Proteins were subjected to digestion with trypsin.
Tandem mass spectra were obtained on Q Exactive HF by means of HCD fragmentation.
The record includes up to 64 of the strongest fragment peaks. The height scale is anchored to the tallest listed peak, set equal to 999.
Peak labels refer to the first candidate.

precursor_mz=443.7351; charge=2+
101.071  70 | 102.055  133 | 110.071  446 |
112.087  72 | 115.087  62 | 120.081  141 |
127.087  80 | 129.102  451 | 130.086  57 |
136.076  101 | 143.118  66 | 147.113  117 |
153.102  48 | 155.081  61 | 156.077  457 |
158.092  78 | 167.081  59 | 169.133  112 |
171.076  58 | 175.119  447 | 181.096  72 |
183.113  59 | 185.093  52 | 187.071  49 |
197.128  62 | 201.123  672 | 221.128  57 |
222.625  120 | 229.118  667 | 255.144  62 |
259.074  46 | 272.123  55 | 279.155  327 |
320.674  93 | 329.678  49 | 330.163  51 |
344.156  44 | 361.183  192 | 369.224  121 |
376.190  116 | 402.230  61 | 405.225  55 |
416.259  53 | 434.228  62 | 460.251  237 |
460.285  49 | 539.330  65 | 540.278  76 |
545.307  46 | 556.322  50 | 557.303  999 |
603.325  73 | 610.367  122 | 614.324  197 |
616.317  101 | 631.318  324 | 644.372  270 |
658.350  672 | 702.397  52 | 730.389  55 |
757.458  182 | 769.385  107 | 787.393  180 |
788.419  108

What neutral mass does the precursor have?
885.456 Da, i.e. (m/z − 1.00728) × 2.

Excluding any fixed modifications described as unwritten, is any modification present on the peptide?
No, none to report.

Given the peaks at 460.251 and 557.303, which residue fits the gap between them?
A residue mass of 97.053, that of proline (P), matches the observed gap of 97.052.

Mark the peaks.
102.055 (immonium E); 112.087 (immonium R-NH3); 158.092 (y1-NH3); 169.133 (PV-CO internal); 175.119 (y1); 187.071 (GE internal); 197.128 (PV internal); 201.123 (a2); 229.118 (b2); 279.155 (y5^2); 320.674 (y6-H2O^2); 329.678 (y6^2); 330.163 (b3); 344.156 (y3-NH3); 361.183 (y3); 460.251 (y4); 540.278 (y5-NH3); 557.303 (y5); 658.350 (y6); 769.385 (y7-H2O); 787.393 (y7)

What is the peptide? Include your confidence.
VETPVGER
ID confidence: 99%
Not ruled out: none